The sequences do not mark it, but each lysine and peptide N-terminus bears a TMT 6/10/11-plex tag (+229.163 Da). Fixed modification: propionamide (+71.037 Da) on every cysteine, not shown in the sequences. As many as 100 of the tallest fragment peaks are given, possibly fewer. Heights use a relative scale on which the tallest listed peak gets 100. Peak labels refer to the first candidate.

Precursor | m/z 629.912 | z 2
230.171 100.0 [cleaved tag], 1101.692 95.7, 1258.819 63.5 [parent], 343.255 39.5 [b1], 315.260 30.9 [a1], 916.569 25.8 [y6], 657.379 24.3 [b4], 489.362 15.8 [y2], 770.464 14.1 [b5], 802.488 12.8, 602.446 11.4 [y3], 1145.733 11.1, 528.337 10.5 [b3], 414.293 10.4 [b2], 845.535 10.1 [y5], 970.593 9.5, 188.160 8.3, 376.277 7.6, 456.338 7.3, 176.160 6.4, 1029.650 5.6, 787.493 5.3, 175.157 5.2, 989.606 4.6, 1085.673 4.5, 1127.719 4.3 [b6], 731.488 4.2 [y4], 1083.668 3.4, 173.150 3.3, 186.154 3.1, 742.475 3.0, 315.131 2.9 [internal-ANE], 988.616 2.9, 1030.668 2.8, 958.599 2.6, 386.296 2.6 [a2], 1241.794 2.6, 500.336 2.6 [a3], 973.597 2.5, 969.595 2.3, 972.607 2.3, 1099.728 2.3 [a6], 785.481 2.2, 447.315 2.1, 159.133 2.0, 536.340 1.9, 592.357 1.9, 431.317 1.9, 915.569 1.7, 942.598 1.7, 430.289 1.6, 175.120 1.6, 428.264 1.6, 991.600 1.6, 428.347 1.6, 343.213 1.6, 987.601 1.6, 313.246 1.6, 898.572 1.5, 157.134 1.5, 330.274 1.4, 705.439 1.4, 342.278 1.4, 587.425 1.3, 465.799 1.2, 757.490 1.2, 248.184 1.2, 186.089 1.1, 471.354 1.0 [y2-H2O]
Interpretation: IANELKL
Confidence: 95%
PTMs: only the fixed ones
Molecular formula: C52[13C]8H105N11[15N]2O15
Calculated mass: 1257.8062 Da
Cleavages seen: 6 of 6
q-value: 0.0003
Precursor neutral mass: 1257.809 Da
Stretches of unproven order: none

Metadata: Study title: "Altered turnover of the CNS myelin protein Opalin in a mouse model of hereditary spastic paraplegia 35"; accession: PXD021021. organism=Mus musculus. enzyme=trypsin. Mass spectrometer: LTQ Orbitrap Velos. These are deconvoluted peaks, so an ion of higher charge, the precursor included, can appear at its 1+ m/z.